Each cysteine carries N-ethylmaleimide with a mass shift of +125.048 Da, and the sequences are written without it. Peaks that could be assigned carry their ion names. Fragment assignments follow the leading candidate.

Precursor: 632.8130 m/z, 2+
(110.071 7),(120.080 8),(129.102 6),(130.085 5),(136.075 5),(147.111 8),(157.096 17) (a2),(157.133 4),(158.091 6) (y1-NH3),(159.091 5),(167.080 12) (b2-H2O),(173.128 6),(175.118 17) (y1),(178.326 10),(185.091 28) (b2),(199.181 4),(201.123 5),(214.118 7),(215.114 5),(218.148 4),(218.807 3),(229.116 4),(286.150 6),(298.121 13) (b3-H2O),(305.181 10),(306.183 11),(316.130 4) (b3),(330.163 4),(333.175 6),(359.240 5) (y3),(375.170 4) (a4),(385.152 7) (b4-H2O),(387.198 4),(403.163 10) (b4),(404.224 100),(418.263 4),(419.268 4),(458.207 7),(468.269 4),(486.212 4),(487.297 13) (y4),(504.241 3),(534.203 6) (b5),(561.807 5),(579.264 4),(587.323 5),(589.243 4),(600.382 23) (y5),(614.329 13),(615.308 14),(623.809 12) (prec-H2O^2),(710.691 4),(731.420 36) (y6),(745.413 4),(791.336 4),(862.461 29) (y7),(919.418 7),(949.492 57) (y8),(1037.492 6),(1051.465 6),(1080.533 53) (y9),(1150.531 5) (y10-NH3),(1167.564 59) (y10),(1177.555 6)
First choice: PSMSMMLQLAR
Estimated confidence: confident, 99%
Modified residues: none
Formula: C52H93N15O15S3
Calculated mass: 1263.6138 Da
Precursor error: -1.8 ppm
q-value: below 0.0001
Neutral mass: 1263.611 Da

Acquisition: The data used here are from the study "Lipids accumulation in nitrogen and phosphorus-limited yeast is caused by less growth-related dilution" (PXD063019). The study covers Yarrowia lipolytica and Rhodotorula toruloides. Recorded for this sample: strain: IFO0880; material: cells; method: label-free data-dependent acquisition, Orbitrap Fusion Lumos. Cleaved with trypsin. The experiment used HCD for fragmentation.